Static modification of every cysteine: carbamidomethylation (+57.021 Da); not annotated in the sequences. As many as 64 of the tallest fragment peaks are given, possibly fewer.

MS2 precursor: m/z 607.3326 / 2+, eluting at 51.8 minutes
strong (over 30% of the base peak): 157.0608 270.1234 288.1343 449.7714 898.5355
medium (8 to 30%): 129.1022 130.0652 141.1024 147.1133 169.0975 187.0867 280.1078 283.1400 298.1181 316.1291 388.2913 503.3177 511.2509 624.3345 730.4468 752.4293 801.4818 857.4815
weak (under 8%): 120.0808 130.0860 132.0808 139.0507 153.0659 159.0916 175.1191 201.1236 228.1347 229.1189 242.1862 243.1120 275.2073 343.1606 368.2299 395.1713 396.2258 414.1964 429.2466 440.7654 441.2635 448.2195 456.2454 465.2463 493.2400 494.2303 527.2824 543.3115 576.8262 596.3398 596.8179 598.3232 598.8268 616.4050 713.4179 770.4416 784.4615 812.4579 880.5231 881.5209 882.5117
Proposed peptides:
* EWPANLDLKK | 99%
Mods: none
Explained intensity: 71%
Bond coverage: 8 of 9
Protein's organism: Mus musculus
Observed mass: 1212.651 Da
Peak assignments: 898.54 [y8] | 449.77 [y8 2+] | 288.13 [a2] | 511.25 [internal PANLD] | 298.12 [b2-H2O] | 801.48 [y7] | 730.45 [y6] | 129.10 [y1-H2O] | 283.14 [internal PAN] | 147.11 [y1] | 388.29 [y3] | 624.33 [internal PANLDL] | 169.10 [internal PA] | 141.10 [internal PA-CO] | 316.13 [b2] | 503.32 [y4] | 616.41 [y5] | 201.12 [internal LD-CO] | 275.21 [y2] | 130.09 [y1-NH3] | 598.83 [p-H2O 2+ iso1] | 396.23 [internal PANL] | 598.32 [p-H2O 2+] | 159.09 [imm. W] | 880.52 [y8-H2O] | 343.16 [internal NLD] | 228.13 [internal NL] | 395.17 [b3-H2O] | 242.19 [internal LK] | 456.25 [internal NLDL] | 713.42 [y6-NH3] | 784.46 [y7-NH3] | 440.77 [y8-H2O 2+] | 414.20 [internal ANLD] | 229.12 [internal LD]

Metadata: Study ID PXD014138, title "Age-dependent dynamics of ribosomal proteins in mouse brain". The material is from Mus musculus. Sample details: strain: CD-1 IGS. Protease for the digest: trypsin. MS used: Orbitrap Fusion.